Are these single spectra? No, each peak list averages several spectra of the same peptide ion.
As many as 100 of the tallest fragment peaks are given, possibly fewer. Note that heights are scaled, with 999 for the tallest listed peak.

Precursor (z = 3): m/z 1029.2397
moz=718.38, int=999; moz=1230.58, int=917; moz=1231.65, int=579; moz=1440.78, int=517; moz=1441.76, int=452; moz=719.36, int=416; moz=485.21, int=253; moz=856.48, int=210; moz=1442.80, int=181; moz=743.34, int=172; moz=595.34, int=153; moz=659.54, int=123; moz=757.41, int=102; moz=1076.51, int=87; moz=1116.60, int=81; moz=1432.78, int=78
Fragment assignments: 718.38 = y(6); 1076.51 = y(9) +MNI; 1230.58 = y(11) +PG; 1440.78 = y(13) +PL; 743.34 = b(7); 856.48 = b(8) +I; 485.21 = b(9)++ +L; 1116.60 = b(10) +F; 719.36 = y(6) M+1; 1231.65 = y(11) M+1; 1441.76 = y(13) M+1
Proposed sequence: VFKPDGVILFSDILTPLPGMNIPFDIVK - 90%
Modifications: none | Monoisotopic mass: 3084.6974 Da | Intensity explained: 88% | From protein: Uroporphyrinogen decarboxylase, chloroplastic (LES22, O81220) | Protein positions: 112-139 | Taxon: Zea mays | Residues the ladder does not order: V1-V7, S11-T15, P16-L17, P18-G19, M20-I22, P23-K28

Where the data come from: Origin (species): Zea mays. The data were collected using HCD fragmentation. MS2 resolution: low (0.5 m/z tolerance).